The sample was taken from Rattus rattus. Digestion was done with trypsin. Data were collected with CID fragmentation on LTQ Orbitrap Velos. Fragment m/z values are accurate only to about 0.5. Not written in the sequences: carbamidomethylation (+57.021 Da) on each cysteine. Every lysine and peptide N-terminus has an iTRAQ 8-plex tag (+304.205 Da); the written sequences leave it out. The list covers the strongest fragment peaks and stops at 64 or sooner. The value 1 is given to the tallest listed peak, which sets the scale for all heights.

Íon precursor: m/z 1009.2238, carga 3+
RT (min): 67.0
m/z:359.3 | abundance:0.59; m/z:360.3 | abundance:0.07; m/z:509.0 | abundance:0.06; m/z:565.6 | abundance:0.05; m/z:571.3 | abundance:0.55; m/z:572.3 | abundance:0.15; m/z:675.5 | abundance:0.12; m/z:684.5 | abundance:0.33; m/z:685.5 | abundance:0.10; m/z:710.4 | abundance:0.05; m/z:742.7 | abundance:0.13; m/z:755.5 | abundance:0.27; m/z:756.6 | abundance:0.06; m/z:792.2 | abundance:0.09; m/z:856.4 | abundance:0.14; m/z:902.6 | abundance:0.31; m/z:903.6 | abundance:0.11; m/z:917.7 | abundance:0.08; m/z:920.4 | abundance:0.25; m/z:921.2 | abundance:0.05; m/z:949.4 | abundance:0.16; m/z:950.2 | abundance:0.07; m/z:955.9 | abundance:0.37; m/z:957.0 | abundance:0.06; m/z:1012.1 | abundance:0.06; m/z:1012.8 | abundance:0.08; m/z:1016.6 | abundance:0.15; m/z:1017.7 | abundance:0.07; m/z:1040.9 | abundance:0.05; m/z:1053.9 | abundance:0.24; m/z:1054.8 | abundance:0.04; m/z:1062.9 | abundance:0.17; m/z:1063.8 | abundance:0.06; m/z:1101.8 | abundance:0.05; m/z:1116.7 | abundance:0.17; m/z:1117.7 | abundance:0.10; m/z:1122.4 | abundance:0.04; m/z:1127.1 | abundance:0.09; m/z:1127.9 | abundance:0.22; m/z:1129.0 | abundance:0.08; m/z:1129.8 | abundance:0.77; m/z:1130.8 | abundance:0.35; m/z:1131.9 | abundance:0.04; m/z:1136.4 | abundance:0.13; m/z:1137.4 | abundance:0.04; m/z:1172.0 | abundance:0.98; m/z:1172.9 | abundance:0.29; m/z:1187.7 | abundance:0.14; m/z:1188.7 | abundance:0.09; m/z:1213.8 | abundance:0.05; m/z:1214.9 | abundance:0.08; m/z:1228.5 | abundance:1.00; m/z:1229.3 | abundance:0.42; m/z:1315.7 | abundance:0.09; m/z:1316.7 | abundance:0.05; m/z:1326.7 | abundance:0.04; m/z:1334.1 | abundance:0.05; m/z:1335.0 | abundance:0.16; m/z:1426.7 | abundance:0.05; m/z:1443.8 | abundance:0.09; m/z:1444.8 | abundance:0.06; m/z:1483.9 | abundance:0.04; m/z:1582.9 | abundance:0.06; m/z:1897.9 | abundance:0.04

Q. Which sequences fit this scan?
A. RVDIEVLPQEVQQALTFALPDPSR 99%

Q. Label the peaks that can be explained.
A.
359.3  y(3)
360.3  y(3) isotope
509.0  b(6) 2+
565.6  b(7) 2+
571.3  y(5)
572.3  y(5) isotope
675.5  b(3)
684.5  y(6)
685.5  y(6) isotope
742.7  b(10) 2+
755.5  y(7)
756.6  y(7) isotope
792.2  b(11) 2+
856.4  b(12) 2+
902.6  y(8)
903.6  y(8) isotope
917.7  b(5)
920.4  b(13) 2+
949.4  y(17) 2+
955.9  b(14) 2+
1012.1  b(15) 2+
1016.6  b(6)
1017.7  b(6) isotope
1053.9  b(16)-H2O 2+
1062.9  b(16) 2+
1101.8  a(7)
1116.7  y(10)
1117.7  y(10) isotope
1129.8  b(7)
1130.8  b(7) isotope
1136.4  b(17) 2+
1172.0  b(18) 2+
1187.7  y(11)
1188.7  y(11) isotope
1228.5  b(19) 2+
1315.7  y(12)
1316.7  y(12) isotope
1443.8  y(13)
1444.8  y(13) isotope
1483.9  b(10)
1582.9  b(11)

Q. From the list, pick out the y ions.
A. y3, y5, y6, y7, y8, y10, y11, y12, y13 and y17.